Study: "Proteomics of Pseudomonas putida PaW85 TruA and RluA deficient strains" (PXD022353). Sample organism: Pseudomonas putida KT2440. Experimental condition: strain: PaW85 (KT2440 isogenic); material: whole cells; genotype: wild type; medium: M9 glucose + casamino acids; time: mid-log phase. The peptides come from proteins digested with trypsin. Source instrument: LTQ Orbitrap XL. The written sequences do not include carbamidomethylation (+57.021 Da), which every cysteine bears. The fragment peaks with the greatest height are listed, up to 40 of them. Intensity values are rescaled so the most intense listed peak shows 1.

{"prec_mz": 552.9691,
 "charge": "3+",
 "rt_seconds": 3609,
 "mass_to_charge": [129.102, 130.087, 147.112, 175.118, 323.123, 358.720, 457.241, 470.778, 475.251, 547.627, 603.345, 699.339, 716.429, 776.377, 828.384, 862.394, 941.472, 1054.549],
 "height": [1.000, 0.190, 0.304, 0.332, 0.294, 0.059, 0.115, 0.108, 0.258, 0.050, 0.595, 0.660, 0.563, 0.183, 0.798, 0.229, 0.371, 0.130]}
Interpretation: IRGEQDELLKEQAK (fairly high, 90%)
Elemental formula: C70H121N21O25 | Calculated mass: 1655.8842 Da | Intensity explained: 83% | Cleavages seen: 6 of 13 | From protein: DNA topoisomerase 4 subunit A (parC, Q88DB5) | Protein positions: 440-453 | Taxon: Pseudomonas putida | Measured neutral mass: 1655.885 Da | Order taken from the database: I1-D6, E11-A13
Assigned peaks:
y1-H2O 129.102
y1-NH3 130.087
y1 147.112
y6++ 358.720
y4-H2O 457.241
y8-H2O++ 470.778
y4 475.251
y5 603.345
b6 699.339
y6 716.429
b7 828.384
b8 941.472
b9 1054.549